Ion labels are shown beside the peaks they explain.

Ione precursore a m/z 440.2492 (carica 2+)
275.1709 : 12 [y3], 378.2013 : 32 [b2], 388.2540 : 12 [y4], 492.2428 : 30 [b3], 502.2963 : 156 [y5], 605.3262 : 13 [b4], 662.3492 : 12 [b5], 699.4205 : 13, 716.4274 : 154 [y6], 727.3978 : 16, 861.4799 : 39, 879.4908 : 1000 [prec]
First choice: YK[hydroxyisobutyryl]NIGAK (confidence 0.90)
Monoisotopic mass: 878.4862 Da
Error: -2.6 ppm
Bond coverage: 5 of 6
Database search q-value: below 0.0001
Organism: Mus musculus
Measured neutral mass: 878.484 Da

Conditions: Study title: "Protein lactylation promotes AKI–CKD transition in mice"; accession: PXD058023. The sample comes from Mus musculus. The study asks whether protein lactylation drives the transition from acute kidney injury to chronic kidney disease in mice. Severe and moderate ischemic AKI models (35 or 25 min bilateral renal ischemia) were compared, and the lactylome of kidney tissue was profiled over time after injury. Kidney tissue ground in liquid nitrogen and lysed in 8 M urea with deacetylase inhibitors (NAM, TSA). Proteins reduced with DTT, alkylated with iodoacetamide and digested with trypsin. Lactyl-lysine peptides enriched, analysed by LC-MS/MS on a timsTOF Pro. Conditions of this sample: material: kidney. Cleaved with trypsin. Spectra were acquired on timsTOF Pro. Multiply charged fragments may be listed at their singly charged m/z, since the data were charge-deconvoluted.